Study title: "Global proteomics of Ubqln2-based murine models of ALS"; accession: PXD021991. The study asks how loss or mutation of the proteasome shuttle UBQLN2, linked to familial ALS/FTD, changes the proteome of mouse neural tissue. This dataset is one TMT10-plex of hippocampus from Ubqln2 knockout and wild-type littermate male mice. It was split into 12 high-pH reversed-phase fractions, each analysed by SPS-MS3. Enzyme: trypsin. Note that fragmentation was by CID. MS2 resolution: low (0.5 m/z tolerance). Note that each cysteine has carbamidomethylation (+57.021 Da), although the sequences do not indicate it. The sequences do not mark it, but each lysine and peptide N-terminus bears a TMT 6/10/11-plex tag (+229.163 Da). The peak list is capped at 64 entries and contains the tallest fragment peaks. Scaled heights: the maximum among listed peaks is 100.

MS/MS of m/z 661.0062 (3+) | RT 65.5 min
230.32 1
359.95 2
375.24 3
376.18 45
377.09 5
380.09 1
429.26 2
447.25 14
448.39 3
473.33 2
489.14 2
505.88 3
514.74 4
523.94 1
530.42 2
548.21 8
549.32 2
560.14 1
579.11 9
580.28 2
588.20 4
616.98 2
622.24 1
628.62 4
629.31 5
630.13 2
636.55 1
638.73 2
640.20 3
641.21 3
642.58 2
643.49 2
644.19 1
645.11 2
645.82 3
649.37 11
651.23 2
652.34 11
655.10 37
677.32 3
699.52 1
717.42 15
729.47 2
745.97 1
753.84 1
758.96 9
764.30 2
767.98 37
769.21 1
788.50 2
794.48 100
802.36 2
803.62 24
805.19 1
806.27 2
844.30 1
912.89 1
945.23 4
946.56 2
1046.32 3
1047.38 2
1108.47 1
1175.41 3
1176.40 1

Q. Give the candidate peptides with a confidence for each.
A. AADLEDTTEEETAK (99%)

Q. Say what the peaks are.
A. y1 (376.18), y1+i (377.09), y2 (447.25), y2+i (448.39), b8-H2O²⁺ (514.74), y3 (548.21), y3+i (549.32), b9-H2O²⁺ (579.11), b9²⁺ (588.20), p-H2O³⁺ (655.10), y4 (677.32), b11²⁺ (717.42), b12-H2O²⁺ (758.96), b12²⁺ (767.98), b13-H2O²⁺ (794.48), b13²⁺ (803.62), b7 (945.23), b8 (1046.32), b8+i (1047.38), b9 (1175.41), b9+i (1176.40)

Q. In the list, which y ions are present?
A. y1, y2, y3 and y4.

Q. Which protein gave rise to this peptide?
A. SRSF protein kinase 2 (Srpk2, O54781, Mus musculus), residues 325 to 338.